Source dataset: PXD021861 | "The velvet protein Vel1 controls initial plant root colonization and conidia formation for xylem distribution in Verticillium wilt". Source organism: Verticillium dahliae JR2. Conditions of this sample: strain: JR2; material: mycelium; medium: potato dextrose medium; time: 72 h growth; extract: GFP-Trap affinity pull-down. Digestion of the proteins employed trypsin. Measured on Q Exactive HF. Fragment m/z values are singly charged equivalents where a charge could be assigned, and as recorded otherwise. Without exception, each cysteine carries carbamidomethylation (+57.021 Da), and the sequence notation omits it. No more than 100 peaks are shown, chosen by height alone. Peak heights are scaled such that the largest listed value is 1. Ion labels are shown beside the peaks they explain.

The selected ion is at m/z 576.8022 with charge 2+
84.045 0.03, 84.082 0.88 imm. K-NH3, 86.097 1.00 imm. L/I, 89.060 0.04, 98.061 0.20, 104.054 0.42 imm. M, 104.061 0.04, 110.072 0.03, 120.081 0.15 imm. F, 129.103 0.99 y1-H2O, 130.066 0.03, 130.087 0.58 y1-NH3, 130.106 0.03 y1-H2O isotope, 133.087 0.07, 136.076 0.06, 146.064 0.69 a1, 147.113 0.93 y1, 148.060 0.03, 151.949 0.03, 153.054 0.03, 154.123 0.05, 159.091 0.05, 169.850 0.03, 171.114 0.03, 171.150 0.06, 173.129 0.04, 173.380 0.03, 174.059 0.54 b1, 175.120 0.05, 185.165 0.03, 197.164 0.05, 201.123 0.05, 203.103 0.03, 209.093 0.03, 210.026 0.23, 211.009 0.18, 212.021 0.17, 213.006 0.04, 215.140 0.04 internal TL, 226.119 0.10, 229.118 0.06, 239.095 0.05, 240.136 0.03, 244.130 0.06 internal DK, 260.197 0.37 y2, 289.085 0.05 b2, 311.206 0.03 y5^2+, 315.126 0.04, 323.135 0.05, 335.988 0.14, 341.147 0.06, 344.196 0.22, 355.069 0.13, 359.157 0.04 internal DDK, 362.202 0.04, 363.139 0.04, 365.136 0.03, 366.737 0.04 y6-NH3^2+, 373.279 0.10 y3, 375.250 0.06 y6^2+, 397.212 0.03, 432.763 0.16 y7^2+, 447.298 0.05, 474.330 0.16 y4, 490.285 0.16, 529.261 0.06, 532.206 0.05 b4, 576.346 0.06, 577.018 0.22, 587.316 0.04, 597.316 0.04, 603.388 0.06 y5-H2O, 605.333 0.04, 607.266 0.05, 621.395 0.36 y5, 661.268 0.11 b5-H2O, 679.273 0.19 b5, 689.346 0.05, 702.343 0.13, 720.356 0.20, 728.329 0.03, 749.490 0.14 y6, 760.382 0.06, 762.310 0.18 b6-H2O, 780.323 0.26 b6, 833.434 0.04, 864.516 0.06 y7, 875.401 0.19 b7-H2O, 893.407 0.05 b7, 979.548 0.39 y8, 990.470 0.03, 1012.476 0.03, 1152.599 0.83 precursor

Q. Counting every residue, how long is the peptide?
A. 9 residues long.

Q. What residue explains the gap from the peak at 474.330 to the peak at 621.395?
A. Peak-to-peak difference 147.065; matches phenylalanine (F), residue mass 147.068.

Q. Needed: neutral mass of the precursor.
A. By the relation M = (m/z − 1.00728) × 2, M is 1151.590 Da.

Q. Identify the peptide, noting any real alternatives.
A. [Acetyl]-MDDKFTLIK
Certainty: confident, 99%

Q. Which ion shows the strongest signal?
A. m/z 86.097 = imm. L/I; the immonium ion of leucine or isoleucine.